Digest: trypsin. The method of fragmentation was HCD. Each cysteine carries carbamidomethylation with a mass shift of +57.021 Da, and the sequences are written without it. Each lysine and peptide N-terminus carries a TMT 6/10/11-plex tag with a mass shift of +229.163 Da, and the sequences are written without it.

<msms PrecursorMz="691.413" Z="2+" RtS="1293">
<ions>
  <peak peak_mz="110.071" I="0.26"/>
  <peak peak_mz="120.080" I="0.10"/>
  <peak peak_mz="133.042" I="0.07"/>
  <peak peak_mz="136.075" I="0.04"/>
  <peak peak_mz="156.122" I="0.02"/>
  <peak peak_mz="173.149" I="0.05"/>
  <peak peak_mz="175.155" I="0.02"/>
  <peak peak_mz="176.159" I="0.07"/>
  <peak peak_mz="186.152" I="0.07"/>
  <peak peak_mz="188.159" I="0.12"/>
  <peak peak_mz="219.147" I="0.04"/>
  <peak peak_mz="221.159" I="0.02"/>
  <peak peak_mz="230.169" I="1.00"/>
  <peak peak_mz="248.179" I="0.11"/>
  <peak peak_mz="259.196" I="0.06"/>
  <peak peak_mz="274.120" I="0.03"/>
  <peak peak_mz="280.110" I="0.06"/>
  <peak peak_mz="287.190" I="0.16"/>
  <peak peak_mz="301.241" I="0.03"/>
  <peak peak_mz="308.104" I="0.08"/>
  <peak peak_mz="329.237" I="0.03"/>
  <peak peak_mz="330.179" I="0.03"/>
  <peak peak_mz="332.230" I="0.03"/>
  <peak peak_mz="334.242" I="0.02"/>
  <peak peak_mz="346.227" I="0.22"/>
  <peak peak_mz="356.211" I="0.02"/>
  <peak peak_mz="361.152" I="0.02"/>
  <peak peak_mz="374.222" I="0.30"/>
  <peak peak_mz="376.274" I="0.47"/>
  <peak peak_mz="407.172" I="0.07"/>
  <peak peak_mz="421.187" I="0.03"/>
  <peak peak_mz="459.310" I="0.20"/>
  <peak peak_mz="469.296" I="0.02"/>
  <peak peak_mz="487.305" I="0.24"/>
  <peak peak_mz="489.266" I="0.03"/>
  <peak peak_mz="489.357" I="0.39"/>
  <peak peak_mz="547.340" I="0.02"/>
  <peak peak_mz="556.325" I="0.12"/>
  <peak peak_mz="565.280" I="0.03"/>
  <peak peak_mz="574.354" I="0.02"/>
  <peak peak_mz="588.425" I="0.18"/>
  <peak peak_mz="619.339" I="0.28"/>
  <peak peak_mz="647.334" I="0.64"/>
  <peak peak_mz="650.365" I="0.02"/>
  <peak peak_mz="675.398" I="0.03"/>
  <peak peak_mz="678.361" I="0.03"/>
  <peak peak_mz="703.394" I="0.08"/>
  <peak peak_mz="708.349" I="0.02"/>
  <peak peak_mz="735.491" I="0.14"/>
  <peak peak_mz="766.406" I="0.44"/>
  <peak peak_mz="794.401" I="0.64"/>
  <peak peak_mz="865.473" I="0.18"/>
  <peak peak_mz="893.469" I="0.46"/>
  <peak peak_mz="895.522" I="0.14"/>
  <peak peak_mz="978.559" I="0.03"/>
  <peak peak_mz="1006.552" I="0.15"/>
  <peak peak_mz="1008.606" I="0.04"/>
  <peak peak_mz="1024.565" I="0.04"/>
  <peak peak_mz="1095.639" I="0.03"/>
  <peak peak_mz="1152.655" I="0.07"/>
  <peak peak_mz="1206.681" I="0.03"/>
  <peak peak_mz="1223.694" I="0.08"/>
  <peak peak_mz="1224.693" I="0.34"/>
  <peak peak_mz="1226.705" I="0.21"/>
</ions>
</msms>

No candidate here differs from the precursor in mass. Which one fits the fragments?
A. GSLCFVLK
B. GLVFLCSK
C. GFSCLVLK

GSLCFVLK, candidate A. How many b and y ions match? 14 for A, 4 for B and 8 for C.

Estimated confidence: confident
What each peak is: 230.169: tag ion, 647.334: b4, 794.401: b5, 376.274: y1, 893.469: b6, 766.406: a5, 489.357: y2, 374.222: b2, 619.339: a4, 487.305: b3, 346.227: a2, 459.310: a3, 865.473: a6, 588.425: y3, 287.190: b1, 1006.552: b7, 735.491: y4, 895.522: y5, 120.080: immonium F, 308.104: internal CF, 133.042: immonium C(cam), 407.172: internal CFV, 280.110: internal CF-28, 259.196: a1, 1008.606: y6, 1095.639: y7, 421.187: internal LCF, 274.120: internal LC, 978.559: a7, 356.211: b2-18, 361.152: internal SLC, 469.296: b3-18